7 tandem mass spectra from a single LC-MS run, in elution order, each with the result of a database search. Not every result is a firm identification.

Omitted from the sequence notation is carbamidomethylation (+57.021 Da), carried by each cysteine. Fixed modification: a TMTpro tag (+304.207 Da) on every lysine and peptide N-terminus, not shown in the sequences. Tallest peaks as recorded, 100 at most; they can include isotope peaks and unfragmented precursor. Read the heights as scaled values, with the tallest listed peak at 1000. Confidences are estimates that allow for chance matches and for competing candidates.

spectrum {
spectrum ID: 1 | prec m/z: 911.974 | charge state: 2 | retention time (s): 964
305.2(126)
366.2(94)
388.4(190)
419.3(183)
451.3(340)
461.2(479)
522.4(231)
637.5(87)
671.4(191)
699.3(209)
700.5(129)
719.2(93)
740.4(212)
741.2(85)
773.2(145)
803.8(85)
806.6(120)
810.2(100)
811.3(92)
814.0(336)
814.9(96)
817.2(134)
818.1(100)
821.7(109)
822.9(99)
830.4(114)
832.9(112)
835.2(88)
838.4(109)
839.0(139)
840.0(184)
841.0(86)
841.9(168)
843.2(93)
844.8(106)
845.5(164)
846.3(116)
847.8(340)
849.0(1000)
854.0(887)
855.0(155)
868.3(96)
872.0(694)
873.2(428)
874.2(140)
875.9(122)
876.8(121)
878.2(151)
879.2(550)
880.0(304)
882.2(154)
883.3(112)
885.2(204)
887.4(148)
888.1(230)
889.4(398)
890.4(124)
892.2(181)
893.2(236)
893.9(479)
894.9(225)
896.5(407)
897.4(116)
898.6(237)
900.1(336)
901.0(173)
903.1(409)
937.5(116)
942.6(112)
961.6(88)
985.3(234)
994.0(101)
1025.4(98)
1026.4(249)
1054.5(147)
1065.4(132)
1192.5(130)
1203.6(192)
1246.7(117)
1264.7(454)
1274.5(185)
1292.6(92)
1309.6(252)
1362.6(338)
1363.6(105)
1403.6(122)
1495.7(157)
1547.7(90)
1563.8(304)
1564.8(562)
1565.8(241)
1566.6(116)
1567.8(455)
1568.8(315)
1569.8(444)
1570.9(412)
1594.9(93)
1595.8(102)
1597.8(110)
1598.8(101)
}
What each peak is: 451.3: y1; 522.4: y2; 898.6: y5; 985.3: y6; 1362.6: y9; 461.2: b1; 671.4: b3; 838.4: b4; 1054.5: y7-H3PO4; 1264.7: y9-H3PO4; 740.4: b4-H3PO4; 1203.6: b8-H3PO4; 1274.5: b9-H3PO4; 903.1: p-H2O 2+; 1363.6: y9 13C
Likeliest peptide: RPLS[Phospho]SSCEAK
Confidence in the match: 60%
Alternative assignments: RPLSS[Phospho]SCEAK (prob. 20%); RPLSSS[Phospho]CEAK (prob. 15%)
Too few site-determining ions to place the modification firmly.
Measured neutral mass: 1821.933 Da

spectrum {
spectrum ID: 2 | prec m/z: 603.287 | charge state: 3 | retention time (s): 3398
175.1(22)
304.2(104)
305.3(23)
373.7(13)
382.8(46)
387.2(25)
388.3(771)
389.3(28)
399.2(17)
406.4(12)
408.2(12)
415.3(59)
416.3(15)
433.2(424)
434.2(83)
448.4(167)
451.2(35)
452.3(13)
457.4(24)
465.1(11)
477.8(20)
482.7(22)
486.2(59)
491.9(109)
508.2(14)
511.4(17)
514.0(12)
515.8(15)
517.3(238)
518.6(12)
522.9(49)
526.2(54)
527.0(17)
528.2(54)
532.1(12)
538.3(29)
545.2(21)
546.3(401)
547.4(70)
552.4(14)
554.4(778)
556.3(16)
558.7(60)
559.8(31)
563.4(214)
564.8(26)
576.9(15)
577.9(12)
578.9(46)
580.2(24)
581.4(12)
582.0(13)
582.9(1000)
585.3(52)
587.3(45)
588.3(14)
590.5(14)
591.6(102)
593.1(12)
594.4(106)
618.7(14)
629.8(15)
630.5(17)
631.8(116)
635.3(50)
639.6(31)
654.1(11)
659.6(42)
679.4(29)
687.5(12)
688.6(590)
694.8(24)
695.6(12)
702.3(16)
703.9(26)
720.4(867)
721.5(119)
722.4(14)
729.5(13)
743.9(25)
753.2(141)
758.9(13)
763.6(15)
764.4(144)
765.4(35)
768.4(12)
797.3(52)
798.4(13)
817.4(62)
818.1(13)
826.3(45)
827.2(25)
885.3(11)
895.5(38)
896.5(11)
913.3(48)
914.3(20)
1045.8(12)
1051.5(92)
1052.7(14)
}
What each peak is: 175.1: y1; 304.2: y2; 433.2: y3; 546.3: y4; 913.3: y7; 457.4: y7 2+; 587.3: y9 2+; 635.3: b4; 764.4: b5; 895.5: b6; 631.8: b9 2+; 688.6: b10 2+; 753.2: b11 2+; 817.4: b12 2+; 415.3: y3-H2O; 538.3: y9-H3PO4 2+; 482.7: b7-H3PO4 2+; 1051.5: b8-H3PO4; 526.2: b8-H3PO4 2+; 582.9: b9-H3PO4 2+; 703.9: b11-H3PO4 2+; 448.4: b6 2+ or y7-H2O 2+; 416.3: y3-H2O 13C; 434.2: y3 13C; 547.4: y4 13C; 765.4: b5 13C; 896.5: b6 13C; 914.3: y7 13C; 1052.7: b8-H3PO4 13C
Likeliest peptide: TGTAEMS[Phospho]SILEER
Confidence in the match: 70%
Alternative assignments: TGTAEMSS[Phospho]ILEER (prob. 25%)
Too few site-determining ions to place the modification firmly.
Measured neutral mass: 1806.839 Da

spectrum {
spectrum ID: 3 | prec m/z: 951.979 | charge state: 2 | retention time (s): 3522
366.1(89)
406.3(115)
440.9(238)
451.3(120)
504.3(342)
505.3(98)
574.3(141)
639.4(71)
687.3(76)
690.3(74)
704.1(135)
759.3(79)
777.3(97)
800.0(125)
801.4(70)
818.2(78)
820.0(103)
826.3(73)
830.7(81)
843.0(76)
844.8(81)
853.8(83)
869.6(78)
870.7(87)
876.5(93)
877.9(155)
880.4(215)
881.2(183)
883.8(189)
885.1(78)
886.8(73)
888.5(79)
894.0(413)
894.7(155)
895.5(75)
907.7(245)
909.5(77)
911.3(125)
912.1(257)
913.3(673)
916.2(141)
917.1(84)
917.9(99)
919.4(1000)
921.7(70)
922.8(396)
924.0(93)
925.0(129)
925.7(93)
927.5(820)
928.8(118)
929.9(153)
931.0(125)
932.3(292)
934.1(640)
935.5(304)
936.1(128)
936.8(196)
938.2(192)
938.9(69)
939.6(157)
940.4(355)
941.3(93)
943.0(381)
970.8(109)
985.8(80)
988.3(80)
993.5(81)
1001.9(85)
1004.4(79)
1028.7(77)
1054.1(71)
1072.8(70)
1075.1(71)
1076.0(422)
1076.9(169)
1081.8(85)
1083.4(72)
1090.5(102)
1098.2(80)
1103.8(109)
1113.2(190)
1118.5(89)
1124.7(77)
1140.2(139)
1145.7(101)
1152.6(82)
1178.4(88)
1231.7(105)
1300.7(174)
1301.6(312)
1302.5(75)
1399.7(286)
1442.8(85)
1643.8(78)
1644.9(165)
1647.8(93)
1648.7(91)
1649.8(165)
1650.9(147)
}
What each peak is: 504.3: y4; 690.3: y6; 777.3: y7; 1004.4: y9; 1118.5: y10; 1231.7: y11; 406.3: b1; 759.3: y7-H2O; 1300.7: y12-H3PO4; 574.3: b3-H3PO4; 687.3: b4-H3PO4; 801.4: b5-H3PO4; 1028.7: b7-H3PO4; 1301.6: b10-H3PO4; 1399.7: b10 or y13-H3PO4; 943.0: p-H2O 2+; 1302.5: b10-H3PO4 13C
Likeliest peptide: TVS[Phospho]LNNLSADEVTR
Confidence in the match: 90%
Alternative assignments: n/a
Modifications: phosphorylation on S3
Theoretical neutral mass: 1901.9420 Da
Explained intensity: 16%
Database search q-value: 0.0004
Measured neutral mass: 1901.943 Da

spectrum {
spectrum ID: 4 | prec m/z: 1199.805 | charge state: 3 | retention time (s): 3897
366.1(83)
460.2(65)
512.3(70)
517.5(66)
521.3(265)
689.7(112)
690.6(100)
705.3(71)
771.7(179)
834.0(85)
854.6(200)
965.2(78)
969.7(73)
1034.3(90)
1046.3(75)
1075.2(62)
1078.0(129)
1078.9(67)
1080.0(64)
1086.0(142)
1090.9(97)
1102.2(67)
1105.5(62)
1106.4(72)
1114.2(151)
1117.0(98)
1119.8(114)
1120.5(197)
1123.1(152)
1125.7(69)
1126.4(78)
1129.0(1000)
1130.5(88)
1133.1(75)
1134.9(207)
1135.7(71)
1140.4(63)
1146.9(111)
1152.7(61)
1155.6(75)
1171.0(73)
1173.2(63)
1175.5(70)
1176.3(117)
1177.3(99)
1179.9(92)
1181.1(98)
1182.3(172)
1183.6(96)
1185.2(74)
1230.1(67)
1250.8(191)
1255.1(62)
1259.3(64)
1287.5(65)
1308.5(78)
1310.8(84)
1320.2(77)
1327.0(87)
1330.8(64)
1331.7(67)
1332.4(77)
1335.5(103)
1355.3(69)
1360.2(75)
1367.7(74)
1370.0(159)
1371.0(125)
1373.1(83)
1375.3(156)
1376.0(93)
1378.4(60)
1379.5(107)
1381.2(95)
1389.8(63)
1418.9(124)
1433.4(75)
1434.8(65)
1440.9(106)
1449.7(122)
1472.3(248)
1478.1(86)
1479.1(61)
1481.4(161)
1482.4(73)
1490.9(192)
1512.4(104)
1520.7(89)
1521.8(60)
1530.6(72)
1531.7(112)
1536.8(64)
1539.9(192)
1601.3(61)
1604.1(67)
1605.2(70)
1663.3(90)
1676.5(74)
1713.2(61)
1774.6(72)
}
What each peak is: 460.2: y3; 1531.7: y11; 1774.6: y14; 1490.9: y23 2+; 521.3: b2; 689.7: b9 2+; 771.7: b10 2+; 1034.3: b15 2+; 1327.0: b19 2+; 1512.4: b22 2+; 1520.7: b23-H3PO4 2+
Likeliest peptide: TDPDHYETDYTT[Phospho]GGES[Phospho]CEELEEDWVR
Confidence in the match: 40%
Alternative assignments: TDPDHYETDY[Phospho]TTGGES[Phospho]CEELEEDWVR (prob. 20%); TDPDHYETDYT[Phospho]TGGES[Phospho]CEELEEDWVR (prob. 20%); TDPDHY[Phospho]ETDYTTGGES[Phospho]CEELEEDWVR (prob. 10%)
Too few site-determining ions to place the modification firmly.
Measured neutral mass: 3596.393 Da

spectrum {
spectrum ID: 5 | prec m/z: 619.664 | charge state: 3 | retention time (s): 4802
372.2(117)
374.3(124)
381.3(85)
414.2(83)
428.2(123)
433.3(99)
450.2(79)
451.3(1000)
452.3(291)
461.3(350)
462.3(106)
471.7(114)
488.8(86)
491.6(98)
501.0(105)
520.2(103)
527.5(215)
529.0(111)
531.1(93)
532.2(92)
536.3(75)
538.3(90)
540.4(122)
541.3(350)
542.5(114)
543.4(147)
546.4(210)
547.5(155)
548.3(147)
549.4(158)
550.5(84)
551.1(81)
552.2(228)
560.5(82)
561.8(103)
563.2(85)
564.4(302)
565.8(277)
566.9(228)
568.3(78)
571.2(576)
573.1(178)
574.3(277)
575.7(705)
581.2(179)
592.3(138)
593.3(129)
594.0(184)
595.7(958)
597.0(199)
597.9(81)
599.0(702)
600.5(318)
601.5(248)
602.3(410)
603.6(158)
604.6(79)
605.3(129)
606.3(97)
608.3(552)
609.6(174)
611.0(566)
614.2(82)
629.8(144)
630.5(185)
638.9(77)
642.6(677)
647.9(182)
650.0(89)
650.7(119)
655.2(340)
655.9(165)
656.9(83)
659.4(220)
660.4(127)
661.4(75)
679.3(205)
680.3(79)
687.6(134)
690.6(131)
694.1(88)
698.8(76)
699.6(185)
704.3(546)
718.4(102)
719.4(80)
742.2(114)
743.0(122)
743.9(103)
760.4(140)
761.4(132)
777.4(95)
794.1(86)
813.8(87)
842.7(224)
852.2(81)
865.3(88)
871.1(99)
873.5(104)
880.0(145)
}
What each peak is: 374.3: y3; 461.3: y4; 574.3: y5; 549.4: y9 2+; 433.3: b1; 546.4: b2; 659.4: b3; 642.6: b8 2+; 698.8: b9 2+; 462.3: y4 13C
Likeliest peptide: QLLTLS[Phospho]NELSQAR
Confidence in the match: 75%
Alternative assignments: QLLT[Phospho]LSNELSQAR (prob. 15%)
Too few site-determining ions to place the modification firmly.
Measured neutral mass: 1855.970 Da

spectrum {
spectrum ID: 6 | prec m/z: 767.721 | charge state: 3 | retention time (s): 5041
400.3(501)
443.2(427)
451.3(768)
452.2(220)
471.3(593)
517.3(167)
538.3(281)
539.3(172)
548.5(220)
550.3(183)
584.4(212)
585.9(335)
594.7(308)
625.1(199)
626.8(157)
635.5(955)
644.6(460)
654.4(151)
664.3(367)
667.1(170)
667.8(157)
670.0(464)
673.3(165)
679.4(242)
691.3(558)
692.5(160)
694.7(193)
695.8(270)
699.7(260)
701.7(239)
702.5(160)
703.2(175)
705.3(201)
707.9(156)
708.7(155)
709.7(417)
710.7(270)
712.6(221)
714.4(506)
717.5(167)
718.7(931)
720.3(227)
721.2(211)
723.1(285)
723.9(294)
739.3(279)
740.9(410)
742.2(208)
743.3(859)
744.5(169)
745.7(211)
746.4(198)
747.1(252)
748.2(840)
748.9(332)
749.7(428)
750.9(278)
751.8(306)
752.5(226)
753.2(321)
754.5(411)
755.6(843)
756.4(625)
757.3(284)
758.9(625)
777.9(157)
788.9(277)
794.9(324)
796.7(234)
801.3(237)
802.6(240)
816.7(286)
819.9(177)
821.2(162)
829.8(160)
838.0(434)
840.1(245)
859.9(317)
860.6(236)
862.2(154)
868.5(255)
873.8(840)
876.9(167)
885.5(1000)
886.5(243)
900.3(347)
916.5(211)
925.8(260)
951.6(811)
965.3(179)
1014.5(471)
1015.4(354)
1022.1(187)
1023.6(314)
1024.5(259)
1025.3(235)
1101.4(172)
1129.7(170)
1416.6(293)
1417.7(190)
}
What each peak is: 400.3: y4; 471.3: y5; 584.4: y6; 885.5: y9; 443.2: y9 2+; 1014.5: y10; 701.7: y14 2+; 801.3: b4; 900.3: b5; 1101.4: b7; 644.6: b9 2+; 1416.6: b10; 859.9: b13 2+; 951.6: b15 2+; 802.6: b5-H3PO4; 635.5: b9-H2O 2+; 886.5: y9 13C; 1015.4: y10 13C; 1417.7: b10 13C
Likeliest peptide: TS[Phospho]LDVSNSVEPGFLAPGAR
Confidence in the match: 80%
Alternative assignments: T[Phospho]SLDVSNSVEPGFLAPGAR (prob. 5%)
Too few site-determining ions to place the modification firmly.
Measured neutral mass: 2300.141 Da

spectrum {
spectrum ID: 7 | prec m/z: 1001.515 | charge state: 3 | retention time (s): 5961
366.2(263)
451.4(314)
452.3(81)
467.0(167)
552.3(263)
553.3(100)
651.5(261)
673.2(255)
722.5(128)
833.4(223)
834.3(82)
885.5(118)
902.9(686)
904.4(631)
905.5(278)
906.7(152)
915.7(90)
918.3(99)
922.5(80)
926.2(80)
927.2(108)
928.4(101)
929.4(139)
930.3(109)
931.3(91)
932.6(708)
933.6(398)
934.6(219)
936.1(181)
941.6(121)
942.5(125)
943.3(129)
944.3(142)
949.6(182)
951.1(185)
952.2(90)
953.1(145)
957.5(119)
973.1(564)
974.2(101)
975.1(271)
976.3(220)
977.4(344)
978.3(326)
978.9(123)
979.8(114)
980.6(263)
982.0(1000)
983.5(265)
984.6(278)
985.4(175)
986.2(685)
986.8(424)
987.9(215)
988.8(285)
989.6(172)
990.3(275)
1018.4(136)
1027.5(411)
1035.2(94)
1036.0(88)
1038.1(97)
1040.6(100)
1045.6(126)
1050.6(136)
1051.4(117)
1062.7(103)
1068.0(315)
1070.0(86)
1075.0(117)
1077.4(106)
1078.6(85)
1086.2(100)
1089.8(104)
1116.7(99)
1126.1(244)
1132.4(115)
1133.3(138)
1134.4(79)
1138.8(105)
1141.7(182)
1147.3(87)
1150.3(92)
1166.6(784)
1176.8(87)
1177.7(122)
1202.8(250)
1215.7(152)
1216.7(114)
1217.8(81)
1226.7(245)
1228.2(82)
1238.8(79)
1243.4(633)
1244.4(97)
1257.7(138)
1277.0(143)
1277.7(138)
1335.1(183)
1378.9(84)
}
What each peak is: 451.4: y1; 552.3: y2; 651.5: y3; 722.5: y4; 932.6: y6; 467.0: y6 2+; 1045.6: y7; 1150.3: y18 2+; 833.4: b5; 904.4: b6; 885.5: b13 2+; 1176.8: b19 2+; 1243.4: y21-H3PO4 2+; 983.5: b7-H2O; 986.8: b16-H3PO4 2+; 936.1: y14 2+ or b14 2+; 452.3: y1 13C; 553.3: y2 13C; 834.3: b5 13C; 905.5: b6 13C; 933.6: y6 13C
Likeliest peptide: DNLGEAPMT[Phospho]PTEETSLPLAVTK
Confidence in the match: 55%
Alternative assignments: DNLGEAPMTPTEETS[Phospho]LPLAVTK (prob. 25%); DNLGEAPMTPTEET[Phospho]SLPLAVTK (prob. 10%)
Too few site-determining ions to place the modification firmly.
Measured neutral mass: 3001.523 Da

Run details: Sample: Mus musculus. Experimental condition: strain: Collaborative Cross strains (mixed in multiplex); material: kidney; treatment: fasted 6 hours; extract: Fe-NTA phosphopeptide enrichment; multiplexed samples: male and female mice of 58 Collaborative Cross strains plus pooled reference. The sample was digested using trypsin. For these spectra the fragmentation method was CID. Low-resolution MS/MS; allow 0.5 m/z on fragment masses.